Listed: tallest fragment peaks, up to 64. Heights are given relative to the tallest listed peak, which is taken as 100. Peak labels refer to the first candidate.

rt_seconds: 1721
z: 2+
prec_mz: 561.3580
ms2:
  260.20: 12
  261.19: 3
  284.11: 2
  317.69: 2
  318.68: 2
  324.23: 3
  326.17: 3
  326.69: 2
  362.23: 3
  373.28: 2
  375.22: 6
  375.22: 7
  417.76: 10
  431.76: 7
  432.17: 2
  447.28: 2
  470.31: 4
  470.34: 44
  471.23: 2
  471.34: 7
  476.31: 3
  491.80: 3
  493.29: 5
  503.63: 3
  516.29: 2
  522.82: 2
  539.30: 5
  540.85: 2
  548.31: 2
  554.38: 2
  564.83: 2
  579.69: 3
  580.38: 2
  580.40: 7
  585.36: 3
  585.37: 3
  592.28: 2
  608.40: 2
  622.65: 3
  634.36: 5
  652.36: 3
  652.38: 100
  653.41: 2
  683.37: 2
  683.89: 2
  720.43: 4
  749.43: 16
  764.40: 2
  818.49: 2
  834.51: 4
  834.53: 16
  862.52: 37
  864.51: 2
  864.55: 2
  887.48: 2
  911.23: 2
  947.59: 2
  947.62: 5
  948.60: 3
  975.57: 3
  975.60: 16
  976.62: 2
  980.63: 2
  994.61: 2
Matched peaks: y2 +LK 260.20, y3 +L 373.28, y4 +P 470.34, y5 +D 585.36, y8(2+) +RLP 476.31, b6 652.38, b6(2+) 326.69, b7 +P 749.43, b7(2+) 375.22, b8 +L 862.52, b8(2+) 431.76, b9 +L 975.60, b6-18(2+) 317.69, a8 834.53
Proposed peptide: LGRLPDPLLK, confident
Molecular formula: C52H92N14O13; Calculated monoisotopic mass: 1120.6968 Da; Mass error: +4.1 ppm; Bond coverage: 6 of 9; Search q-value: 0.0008; Source protein: Lysosomal acid lipase/cholesteryl ester hydrolase (Lipa, Q9Z0M5); Residues: 214-223; Protein's organism: Mus musculus; Residues the ladder does not order: L1-G2, R3-P5

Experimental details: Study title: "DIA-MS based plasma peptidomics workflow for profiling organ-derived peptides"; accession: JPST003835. The sample was obtained from Mus musculus. Sample preparation did not include digestion with a protease. For these measurements the instrument was timsTOF HT.